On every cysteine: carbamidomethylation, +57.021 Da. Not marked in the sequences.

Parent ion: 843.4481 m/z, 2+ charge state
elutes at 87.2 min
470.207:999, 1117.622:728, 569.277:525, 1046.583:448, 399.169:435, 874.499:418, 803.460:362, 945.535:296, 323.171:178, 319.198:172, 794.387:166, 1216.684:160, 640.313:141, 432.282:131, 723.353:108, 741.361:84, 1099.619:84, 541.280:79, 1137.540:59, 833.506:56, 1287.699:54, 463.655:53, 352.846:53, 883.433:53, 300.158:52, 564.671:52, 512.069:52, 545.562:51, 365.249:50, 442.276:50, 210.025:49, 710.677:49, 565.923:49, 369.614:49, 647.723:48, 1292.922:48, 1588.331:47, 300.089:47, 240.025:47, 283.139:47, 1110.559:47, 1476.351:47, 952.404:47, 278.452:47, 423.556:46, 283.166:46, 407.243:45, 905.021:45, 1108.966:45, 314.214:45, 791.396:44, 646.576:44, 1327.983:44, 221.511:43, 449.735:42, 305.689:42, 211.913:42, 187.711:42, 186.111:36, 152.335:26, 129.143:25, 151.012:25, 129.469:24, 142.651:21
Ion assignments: 319.198 -> y3+, 432.282 -> y4+, 803.460 -> y8+, 874.499 -> y9+, 945.535 -> y10+, 1046.583 -> y11+, 1117.622 -> y12+, 1216.684 -> y13+, 399.169 -> b4+, 470.207 -> b5+, 569.277 -> b6+, 640.313 -> b7+, 741.361 -> b8+, 883.433 -> b10+, 1099.619 -> y12-H2O+, 723.353 -> b8-H2O+, 794.387 -> b9-H2O+, 1137.540 -> b13-H2O+, 541.280 -> a6+
Leading candidate: (pyro)-QGVMAVATAAGNTVITAK (very high)
Mass error: -0.1 ppm
Bonds covered: 9 of 17
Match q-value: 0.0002
Protein match: Conserved domain protein (cbdbA1368, A0A916NZY3)
Measured neutral mass: 1684.882 Da
Order not shown by the fragments: Q1-M4, G11-V14, T16-K18

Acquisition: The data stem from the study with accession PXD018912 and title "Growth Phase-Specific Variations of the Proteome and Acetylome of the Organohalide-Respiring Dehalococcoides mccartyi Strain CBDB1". The specimen is from Dehalococcoides mccartyi CBDB1. Urea lysis with freeze/thaw and sonication, DTT/IAA, trypsin digestion, C18 desalting; acetyl-lysine peptides enriched with PTMScan antibody beads; nanoLC C18 100 min gradient, Orbitrap Fusion or Q Exactive HF, HCD data-dependent acquisition. Enzymatic digestion was performed using trypsin.